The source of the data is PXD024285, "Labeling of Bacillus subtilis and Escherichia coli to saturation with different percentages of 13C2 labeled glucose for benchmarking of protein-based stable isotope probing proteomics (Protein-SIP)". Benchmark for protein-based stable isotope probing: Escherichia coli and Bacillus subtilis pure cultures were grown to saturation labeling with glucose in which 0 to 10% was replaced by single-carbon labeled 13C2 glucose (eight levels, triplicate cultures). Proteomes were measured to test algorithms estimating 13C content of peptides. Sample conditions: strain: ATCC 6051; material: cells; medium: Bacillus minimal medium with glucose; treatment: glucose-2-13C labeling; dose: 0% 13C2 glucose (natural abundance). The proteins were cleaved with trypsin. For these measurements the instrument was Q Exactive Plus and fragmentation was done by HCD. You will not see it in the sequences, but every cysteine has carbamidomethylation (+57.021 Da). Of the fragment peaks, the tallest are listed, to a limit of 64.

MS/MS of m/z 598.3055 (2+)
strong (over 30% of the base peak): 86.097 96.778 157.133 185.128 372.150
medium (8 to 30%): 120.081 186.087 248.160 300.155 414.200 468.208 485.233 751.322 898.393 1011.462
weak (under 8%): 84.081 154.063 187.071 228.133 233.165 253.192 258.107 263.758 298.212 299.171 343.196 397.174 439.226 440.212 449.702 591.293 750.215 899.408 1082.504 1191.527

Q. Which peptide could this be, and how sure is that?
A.
#1 IALFCDIDTK [almost certain, 99%]

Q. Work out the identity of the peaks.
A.
ion	m/z
y2 +TK	248.160
y5 +DID	591.293
y6 +C	751.322
y7 +F	898.393
y7++	449.702
y8 +L	1011.462
y9 +A	1082.504
b2 +IA	185.128
b3 +L	298.212
a2	157.133
K-NH3 immonium	84.081
L/I immonium	86.097
F immonium	120.081

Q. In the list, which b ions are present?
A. b2 and b3.